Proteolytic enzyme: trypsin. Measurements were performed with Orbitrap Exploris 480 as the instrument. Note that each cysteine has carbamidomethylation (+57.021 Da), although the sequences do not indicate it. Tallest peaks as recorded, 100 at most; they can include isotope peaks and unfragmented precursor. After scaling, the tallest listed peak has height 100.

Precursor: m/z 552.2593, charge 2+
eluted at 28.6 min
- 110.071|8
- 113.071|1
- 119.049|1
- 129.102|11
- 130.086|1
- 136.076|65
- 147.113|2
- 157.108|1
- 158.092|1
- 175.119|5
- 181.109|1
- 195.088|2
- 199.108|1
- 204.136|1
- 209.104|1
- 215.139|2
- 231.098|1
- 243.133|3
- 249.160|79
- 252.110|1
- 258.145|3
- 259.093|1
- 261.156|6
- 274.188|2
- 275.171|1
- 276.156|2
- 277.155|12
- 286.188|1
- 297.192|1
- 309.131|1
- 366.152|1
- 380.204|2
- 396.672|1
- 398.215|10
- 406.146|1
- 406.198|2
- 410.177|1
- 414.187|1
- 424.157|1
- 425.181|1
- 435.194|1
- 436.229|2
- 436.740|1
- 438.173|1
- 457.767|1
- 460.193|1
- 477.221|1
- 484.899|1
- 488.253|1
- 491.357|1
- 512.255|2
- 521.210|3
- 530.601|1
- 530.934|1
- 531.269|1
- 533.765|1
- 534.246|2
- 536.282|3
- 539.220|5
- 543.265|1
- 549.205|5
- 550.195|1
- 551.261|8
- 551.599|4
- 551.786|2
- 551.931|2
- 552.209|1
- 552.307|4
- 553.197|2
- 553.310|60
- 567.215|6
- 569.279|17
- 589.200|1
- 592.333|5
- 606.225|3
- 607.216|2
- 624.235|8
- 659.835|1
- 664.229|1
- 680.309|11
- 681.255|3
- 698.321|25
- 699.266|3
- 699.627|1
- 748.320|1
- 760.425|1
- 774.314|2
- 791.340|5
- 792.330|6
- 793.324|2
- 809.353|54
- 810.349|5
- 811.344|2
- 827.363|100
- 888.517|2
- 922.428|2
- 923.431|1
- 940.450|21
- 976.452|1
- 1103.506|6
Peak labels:
827.363 → y8
249.160 → a2
136.076 → immonium Y
809.353 → y8-18
698.321 → y7
940.450 → y9
569.279 → y6
277.155 → b2
129.102 → y1-18
680.309 → y7-18
398.215 → y4
110.071 → immonium H
261.156 → y3
1103.506 → p
243.133 → internal-IE
147.113 → y1
215.139 → internal-IE-28
195.088 → internal-HG
512.255 → y5
406.198 → b3
380.204 → y4-18
309.131 → internal-GNH
204.136 → y2
130.086 → y1-17
231.098 → internal-EE-28
259.093 → internal-EE
414.187 → y8(2+)
366.152 → internal-GNHG
252.110 → internal-NH
438.173 → internal-EGNH
Assignment: YIEEGNHGGK
Estimated probability: 0.99
PTMs: none
Monoisotopic mass: 1102.5043 Da
Measured neutral mass: 1102.504 Da
Order not fixed by the main ion series: none